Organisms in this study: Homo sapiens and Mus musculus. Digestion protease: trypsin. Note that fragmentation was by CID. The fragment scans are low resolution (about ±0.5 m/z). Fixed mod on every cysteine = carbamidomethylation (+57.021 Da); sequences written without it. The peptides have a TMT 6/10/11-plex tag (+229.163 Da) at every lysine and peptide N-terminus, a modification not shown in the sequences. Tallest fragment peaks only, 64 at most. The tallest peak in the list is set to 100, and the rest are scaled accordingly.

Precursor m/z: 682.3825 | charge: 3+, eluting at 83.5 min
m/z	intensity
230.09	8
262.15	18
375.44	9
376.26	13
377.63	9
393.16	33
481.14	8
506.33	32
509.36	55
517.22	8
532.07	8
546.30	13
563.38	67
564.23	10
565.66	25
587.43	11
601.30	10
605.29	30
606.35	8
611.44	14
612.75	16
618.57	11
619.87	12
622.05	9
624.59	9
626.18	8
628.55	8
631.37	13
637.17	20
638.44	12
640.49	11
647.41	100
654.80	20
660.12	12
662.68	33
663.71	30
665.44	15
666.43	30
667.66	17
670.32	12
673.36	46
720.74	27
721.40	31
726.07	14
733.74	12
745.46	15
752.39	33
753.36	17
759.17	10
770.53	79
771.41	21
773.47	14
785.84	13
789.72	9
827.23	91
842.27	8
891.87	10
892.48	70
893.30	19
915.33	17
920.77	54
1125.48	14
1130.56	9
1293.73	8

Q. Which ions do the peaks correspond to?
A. 262.15: y2 | 393.16: y3 | 506.33: y4 | 605.29: y5 | 752.39: y6 | 915.33: y7 | 1125.48: y9 | 563.38: y9(2+) | 637.17: y10(2+) | 773.47: b5 | 509.36: b7(2+) | 1130.56: b8 | 1293.73: b9 | 647.41: b9(2+) | 721.40: b10(2+) | 770.53: b11(2+) | 827.23: b12(2+) | 892.48: b13(2+) | 640.49: b4-H2O | 638.44: b9-H2O(2+) | 606.35: y5 isotope | 753.36: y6 isotope

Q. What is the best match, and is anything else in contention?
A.
* IITTDFPLYFVIMSR (prob. 0.99)

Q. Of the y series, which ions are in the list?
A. y2, y3, y4, y5, y6, y7, y9 and y10.